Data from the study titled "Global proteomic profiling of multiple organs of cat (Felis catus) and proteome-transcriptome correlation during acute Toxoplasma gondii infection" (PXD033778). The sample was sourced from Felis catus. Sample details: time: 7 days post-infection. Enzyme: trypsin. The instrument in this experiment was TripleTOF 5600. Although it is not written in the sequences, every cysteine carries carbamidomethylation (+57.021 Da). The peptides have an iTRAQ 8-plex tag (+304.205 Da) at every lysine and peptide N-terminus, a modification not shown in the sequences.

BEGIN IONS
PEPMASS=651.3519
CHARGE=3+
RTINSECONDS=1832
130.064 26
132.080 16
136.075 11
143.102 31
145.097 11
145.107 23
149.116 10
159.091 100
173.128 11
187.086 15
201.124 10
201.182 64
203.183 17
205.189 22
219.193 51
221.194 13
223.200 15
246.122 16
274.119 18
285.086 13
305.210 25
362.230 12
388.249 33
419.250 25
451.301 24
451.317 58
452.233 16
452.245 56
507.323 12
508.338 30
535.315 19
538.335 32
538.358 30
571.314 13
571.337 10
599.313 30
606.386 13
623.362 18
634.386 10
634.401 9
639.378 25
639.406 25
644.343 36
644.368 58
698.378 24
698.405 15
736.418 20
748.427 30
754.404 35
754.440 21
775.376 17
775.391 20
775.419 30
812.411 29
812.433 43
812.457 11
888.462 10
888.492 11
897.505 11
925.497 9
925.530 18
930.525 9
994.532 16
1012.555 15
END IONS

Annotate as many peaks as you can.
159.091  imm. W
451.317  y1+
452.245  b1+
538.358  y2+
571.314  a2+
599.313  b2+
634.386  b3-CH4SO+
639.406  y3+
698.378  b3+
736.418  y4-H2O+
748.427  b5-CH4SO+
754.440  y4+
812.433  b5+
925.497  b6+
994.532  b7-H2O+
1012.555  b7+

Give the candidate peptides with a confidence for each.
M[Oxidation]FVGGLSWDTSK
Certainty: very high
Alternatives: nothing close

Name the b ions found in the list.
b1, b2, b3, b5, b6 and b7.